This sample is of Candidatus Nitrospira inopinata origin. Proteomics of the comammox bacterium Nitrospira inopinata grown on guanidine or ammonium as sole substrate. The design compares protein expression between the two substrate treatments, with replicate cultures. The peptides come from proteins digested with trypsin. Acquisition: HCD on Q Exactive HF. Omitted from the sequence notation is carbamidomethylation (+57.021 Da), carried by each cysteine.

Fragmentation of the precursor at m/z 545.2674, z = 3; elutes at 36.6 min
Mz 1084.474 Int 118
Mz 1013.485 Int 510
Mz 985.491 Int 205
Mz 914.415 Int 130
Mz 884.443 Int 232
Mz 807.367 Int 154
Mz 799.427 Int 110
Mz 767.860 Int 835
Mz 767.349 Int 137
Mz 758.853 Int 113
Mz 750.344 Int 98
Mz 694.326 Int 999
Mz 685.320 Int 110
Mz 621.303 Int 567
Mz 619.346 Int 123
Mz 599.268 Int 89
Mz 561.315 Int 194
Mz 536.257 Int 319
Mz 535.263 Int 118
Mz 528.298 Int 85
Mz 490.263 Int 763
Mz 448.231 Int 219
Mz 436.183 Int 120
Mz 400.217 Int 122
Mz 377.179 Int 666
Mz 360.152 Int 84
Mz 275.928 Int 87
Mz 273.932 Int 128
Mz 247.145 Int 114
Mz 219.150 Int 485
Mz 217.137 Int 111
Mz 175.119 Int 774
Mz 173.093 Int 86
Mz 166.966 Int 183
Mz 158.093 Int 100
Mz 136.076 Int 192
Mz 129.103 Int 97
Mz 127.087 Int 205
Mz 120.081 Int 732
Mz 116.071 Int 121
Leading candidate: VFFRGGYGEMLSDR - confident
Molecular formula: C73H108N20O21S; Monoisotopic mass: 1632.7719 Da; Protein match: Outer membrane protein beta-barrel domain-containing protein (NITINOP_0731, A0A0S4KRA7); Taxon: Candidatus Nitrospira; Measured neutral mass: 1632.780 Da
Labelled peaks:
175.119	y1
377.179	y3
490.263	y4
621.303	y5
750.344	y6
807.367	y7
1084.474	y10
694.326	y12²⁺
767.860	y13²⁺
247.145	b2
884.443	b8
1013.485	b9
158.093	y1-NH3
360.152	y3-NH3
685.320	y12-H2O²⁺
758.853	y13-H2O²⁺
219.150	a2
985.491	a9
120.081	immonium F
136.076	immonium Y